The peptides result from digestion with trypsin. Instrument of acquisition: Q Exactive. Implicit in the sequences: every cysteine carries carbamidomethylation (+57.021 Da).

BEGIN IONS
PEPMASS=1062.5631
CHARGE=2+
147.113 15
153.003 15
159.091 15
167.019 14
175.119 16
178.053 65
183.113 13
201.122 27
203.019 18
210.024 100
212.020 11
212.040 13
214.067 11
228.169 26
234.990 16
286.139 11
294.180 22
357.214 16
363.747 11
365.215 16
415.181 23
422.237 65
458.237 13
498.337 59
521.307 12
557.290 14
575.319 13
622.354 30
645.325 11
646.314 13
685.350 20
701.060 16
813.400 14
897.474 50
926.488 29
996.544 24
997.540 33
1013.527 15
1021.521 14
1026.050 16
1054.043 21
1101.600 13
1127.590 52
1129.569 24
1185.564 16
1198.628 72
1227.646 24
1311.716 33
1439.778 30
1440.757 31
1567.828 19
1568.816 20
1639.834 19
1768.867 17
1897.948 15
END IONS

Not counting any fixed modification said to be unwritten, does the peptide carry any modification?
The answer is no.

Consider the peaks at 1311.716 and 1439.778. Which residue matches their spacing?
The difference is 128.062, which corresponds to glutamine (Q), residue mass 128.059.

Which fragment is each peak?
147.113  y1 +K
294.180  y2 +F
365.215  y3 +A
422.237  y4 +G
521.307  y5 +V
622.354  y6 +T
897.474  y8 +FQ
996.544  y9 +V
1127.590  y10 +M
1198.628  y11 +A
1311.716  y12 +L
1439.778  y13 +Q
1567.828  y14 +Q
228.169  b2 +VK
357.214  b3 +E
557.290  b5 +EA
685.350  b6 +Q
813.400  b7 +Q
926.488  b8 +L
997.540  b9 +A
1227.646  b11 +MV
1054.043  precursor-NH3 2+
183.113  internal TV-H2O
201.122  internal TV

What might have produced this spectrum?
VKEEAQQLAMVFQTVGAFK
Probability correct: 0.99

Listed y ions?
y1, y2, y3, y4, y5, y6, y8, y9, y10, y11, y12, y13 and y14.

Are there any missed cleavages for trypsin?
After K2; 1 in total.

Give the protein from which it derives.
Large ribosomal subunit protein bL9c (RPL9, P25864), residues 110 to 128 (shared; other genes: 2).